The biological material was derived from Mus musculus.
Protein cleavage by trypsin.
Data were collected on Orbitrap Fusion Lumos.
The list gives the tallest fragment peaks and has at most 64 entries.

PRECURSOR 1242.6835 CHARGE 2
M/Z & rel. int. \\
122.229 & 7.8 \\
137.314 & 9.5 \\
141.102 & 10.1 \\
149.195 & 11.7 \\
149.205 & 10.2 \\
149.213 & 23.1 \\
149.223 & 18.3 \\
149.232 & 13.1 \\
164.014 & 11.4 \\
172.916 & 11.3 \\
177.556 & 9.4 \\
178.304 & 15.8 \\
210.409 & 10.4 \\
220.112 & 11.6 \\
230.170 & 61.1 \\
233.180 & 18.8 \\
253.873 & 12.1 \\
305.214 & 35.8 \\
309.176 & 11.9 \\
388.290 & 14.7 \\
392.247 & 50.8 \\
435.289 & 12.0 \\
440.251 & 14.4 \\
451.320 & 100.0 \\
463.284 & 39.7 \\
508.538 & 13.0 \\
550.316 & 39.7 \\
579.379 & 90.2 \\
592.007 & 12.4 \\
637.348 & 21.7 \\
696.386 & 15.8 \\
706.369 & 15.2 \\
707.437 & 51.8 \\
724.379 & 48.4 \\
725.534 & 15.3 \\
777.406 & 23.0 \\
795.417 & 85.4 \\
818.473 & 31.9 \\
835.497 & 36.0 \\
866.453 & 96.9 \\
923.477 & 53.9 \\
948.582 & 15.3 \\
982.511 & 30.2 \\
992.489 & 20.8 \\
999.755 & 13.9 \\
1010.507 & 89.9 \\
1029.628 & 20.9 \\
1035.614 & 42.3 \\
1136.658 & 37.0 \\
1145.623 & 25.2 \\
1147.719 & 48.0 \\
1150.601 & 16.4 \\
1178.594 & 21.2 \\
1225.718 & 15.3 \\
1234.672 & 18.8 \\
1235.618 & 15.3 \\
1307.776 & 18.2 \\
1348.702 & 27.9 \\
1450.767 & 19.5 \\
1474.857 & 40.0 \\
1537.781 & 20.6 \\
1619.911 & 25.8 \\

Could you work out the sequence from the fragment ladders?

The precursor at m/z 1242.6835 with charge 2+ has a neutral mass of 2483.352 Da.

y ions read from the C-terminal end; the starting point is water plus a proton (19.018):
y1 451.320: +432.302 = K(+304.21)
y2 579.379: +128.059 = Q
y3 707.437: +128.058 = Q
y4 835.497: +128.060 = Q
y5 948.582: +113.085 = L/I
y6 1035.614: +87.032 = S
y7 1136.658: +101.044 = T
y ion 1474.857: +338.199 = a gap of unknown composition
Spacing between the final y ion and MH+: 1009.50 = a gap of unknown composition

Stepping through the b ions from the N-terminus, beginning from a proton (1.007):
b1 392.247: +391.240 = S with the terminal +304.21
b2 463.284: +71.037 = A
b3 550.316: +87.032 = S
b4 637.348: +87.032 = S
b5 724.379: +87.031 = S
b6 795.417: +71.038 = A
b7 866.453: +71.036 = A
b8 923.477: +57.024 = G
b9 1010.507: +87.030 = S
b11 1178.594: +168.087 = a gap, perhaps A + P
b12 1235.618: +57.024 = G
b13 1348.702: +113.084 = L/I

From these steps alone: [TMTpro]-SASSSAAGS<168.087>GLTSLQQQK[TMTpro]. Mass does not tell L from I, so L stands for either.

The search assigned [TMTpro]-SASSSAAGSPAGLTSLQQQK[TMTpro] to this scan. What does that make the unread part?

168.087 Da is PA, whose residues add up to 168.090.
Calculated mass 2483.348 Da; observed 2483.352 Da.

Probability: 99%
What each peak is: tag ion at 305.214, b1 at 392.247, a2 at 435.289, PAGLT internal at 440.251, y1 at 451.320, b2 at 463.284, b3 at 550.316, y2 at 579.379, b4 at 637.348, a5 at 696.386, b5-H2O at 706.369, y3 at 707.437, b5 at 724.379, b6-H2O at 777.406, b6 at 795.417, y4-NH3 at 818.473, y4 at 835.497, b7 at 866.453, b8 at 923.477, y5 at 948.582, a9 at 982.511, b9-H2O at 992.489, b9 at 1010.507, y6 at 1035.614, y7 at 1136.658, a11 at 1150.601, b11 at 1178.594, b12 at 1235.618, b13 at 1348.702, y11 at 1474.857